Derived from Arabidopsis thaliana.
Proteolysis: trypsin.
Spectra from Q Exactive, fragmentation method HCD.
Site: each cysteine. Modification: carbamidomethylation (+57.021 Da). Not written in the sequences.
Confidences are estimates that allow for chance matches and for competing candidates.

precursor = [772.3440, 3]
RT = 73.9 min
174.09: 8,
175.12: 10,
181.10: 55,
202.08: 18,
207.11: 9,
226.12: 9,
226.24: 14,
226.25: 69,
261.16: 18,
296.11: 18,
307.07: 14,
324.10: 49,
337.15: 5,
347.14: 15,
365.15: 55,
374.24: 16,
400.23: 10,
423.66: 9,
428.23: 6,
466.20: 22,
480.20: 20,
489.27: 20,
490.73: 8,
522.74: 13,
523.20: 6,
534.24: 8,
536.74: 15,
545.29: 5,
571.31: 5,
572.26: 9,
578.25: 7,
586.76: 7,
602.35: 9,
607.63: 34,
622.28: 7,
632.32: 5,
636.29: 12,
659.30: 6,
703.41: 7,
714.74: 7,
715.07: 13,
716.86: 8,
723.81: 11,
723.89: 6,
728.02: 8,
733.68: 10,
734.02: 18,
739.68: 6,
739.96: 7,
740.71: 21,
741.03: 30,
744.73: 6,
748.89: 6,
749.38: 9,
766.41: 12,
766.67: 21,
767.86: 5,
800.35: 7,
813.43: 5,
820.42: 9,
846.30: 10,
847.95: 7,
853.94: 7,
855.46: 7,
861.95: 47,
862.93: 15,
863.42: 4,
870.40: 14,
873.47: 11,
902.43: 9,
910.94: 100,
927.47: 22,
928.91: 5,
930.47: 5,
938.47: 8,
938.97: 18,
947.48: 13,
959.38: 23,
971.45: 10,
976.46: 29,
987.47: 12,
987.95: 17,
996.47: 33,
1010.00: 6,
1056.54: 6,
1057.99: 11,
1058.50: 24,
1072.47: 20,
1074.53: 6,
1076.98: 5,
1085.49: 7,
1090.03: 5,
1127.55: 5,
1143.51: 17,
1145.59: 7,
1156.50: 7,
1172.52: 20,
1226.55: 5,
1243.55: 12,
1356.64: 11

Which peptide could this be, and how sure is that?
1. YCPQHCILASNTS(+79.97)TIDLNK | high, 85%
2. YCPQHCILASNTST(+79.97)IDLNK | very low, 5%
3. YCPQHCILASNT(+79.97)STIDLNK | very low, 5%

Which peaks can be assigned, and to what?
261.16 → y2
374.24 → y3
489.27 → y4
602.35 → y5
703.41 → y6
870.40 → y7
971.45 → y8
1085.49 → y9
1172.52 → y10
586.76 → y10++
1243.55 → y11
622.28 → y11++
1356.64 → y12
996.47 → y17++
324.10 → b2
846.30 → b6
423.66 → b6++
959.38 → b7
480.20 → b7++
1072.47 → b8
536.74 → b8++
1143.51 → b9
572.26 → b9++
873.47 → y8-H3PO4
534.24 → y9-H2O++
578.25 → y10-NH3++
1145.59 → y11-H3PO4
947.48 → y17-H3PO4++
987.47 → y17-H2O++
987.95 → y17-NH3++
296.11 → a2
739.68 → precursor-H3PO4+++
766.67 → precursor-NH3+++
636.29 → internal-PQHCI
749.38 → internal-PQHCIL